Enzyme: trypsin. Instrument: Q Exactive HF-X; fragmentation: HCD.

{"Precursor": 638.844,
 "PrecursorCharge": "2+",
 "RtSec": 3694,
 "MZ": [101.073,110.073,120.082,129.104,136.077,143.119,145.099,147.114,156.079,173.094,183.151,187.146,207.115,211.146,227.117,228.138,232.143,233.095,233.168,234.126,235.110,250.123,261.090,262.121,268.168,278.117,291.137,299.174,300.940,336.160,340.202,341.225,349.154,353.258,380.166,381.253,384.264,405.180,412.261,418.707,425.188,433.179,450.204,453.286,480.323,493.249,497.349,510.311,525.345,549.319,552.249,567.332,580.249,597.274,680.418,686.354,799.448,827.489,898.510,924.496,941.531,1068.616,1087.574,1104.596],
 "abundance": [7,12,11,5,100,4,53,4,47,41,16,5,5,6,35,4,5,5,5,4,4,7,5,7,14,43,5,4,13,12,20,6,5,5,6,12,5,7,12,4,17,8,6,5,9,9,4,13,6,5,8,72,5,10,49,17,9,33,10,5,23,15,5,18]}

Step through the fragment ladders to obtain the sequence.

The 2+ precursor at m/z 638.844 corresponds to a neutral mass of 1275.673 Da.

y series read C-terminus first; origin at water plus a proton (19.018):
y1 156.079: +137.061 = H
y2 227.117: +71.038 = A
y3 340.202: +113.085 = L/I
y4 453.286: +113.084 = L/I
y5 510.311: +57.025 = G
y6 567.332: +57.021 = G
y7 680.418: +113.086 = L/I
y8 827.489: +147.071 = F
y9 941.531: +114.042 = N
y10 1104.596: +163.065 = Y
What remains between the final y ion and the whole peptide (MH+)? 172.08 = possibly A + T (order not shown)

b series read N-terminus first; origin at a proton (1.007):
b2 173.094: +172.087 = possibly A + T (order not shown)
b3 336.160: +163.066 = Y
b4 450.204: +114.044 = N
b5 597.274: +147.070 = F

What the steps support is {172.087}YNFLGGLLAH; they leave the rest open. Mass does not tell L from I, so L stands for either.

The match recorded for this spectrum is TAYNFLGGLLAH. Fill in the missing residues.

TA accounts for the 172.087 gap (calc. 172.085).
Calculated mass 1275.661 Da; observed 1275.673 Da.

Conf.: almost certain, 99%
Ions assigned: 136.077 imm Y, 567.332 y6, 145.099 a2, 680.418 y7, 156.079 y1, 278.117 int. YN, 173.094 b2, 227.117 y2, 827.489 y8, 941.531 y9, 340.202 y3, 1104.596 y10, 425.188 int. YNF, 510.311 y5, 336.160 b3, 110.073 imm H, 120.082 imm F, 597.274 b5, 433.179 b4-NH3, 250.123 int. YN-CO, 262.121 int. NF, 450.204 b4, 341.225 int. LGGL, 207.115 int. AY-CO, 453.286 y4, 349.154 int. AYN, 580.249 b5-NH3, 1087.574 y10-NH3, 234.126 int. NF-CO, 228.138 int. LGG, 235.110 int. AY